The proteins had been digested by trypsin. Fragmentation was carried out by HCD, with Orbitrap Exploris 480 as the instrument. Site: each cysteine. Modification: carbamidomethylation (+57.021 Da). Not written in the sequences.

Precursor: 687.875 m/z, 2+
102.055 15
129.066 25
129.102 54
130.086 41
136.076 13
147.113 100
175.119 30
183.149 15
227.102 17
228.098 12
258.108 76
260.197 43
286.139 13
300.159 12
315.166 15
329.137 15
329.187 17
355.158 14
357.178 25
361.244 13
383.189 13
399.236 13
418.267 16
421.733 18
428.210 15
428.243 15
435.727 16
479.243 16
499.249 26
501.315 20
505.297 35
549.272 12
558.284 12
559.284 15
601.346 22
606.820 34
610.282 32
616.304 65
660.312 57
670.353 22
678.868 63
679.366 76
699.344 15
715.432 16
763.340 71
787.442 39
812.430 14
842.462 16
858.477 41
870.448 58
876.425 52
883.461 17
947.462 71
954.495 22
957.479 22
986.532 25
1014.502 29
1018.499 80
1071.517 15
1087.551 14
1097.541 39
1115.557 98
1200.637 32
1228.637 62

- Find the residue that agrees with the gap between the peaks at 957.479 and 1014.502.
  Spacing 57.023 -> glycine (G), residue mass 57.021.

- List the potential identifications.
  RIETCPISGTIK
Probability correct: 0.99

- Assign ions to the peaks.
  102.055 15 imm E
129.066 25 unassigned
129.102 54 y1-H2O
130.086 41 y1-NH3
136.076 13 unassigned
147.113 100 y1
175.119 30 unassigned
183.149 15 unassigned
227.102 17 unassigned
228.098 12 unassigned
258.108 76 unassigned
260.197 43 y2
286.139 13 unassigned
300.159 12 unassigned
315.166 15 unassigned
329.137 15 unassigned
329.187 17 unassigned
355.158 14 unassigned
357.178 25 unassigned
361.244 13 y3
383.189 13 unassigned
399.236 13 b3
418.267 16 y4
421.733 18 unassigned
428.210 15 unassigned
428.243 15 unassigned
435.727 16 b7++
479.243 16 b8++
499.249 26 b9-NH3++
501.315 20 unassigned
505.297 35 y5
549.272 12 b10-H2O++
558.284 12 b10++
559.284 15 unassigned
601.346 22 y6-NH3
606.820 34 unassigned
610.282 32 unassigned
616.304 65 unassigned
660.312 57 b5
670.353 22 unassigned
678.868 63 parent-H2O++
679.366 76 parent-NH3++
699.344 15 unassigned
715.432 16 y7
763.340 71 unassigned
787.442 39 unassigned
812.430 14 unassigned
842.462 16 unassigned
858.477 41 unassigned
870.448 58 b7
876.425 52 unassigned
883.461 17 unassigned
947.462 71 unassigned
954.495 22 unassigned
957.479 22 b8
986.532 25 unassigned
1014.502 29 b9
1018.499 80 unassigned
1071.517 15 unassigned
1087.551 14 y10-H2O
1097.541 39 b10-H2O
1115.557 98 b10
1200.637 32 y11-H2O
1228.637 62 b11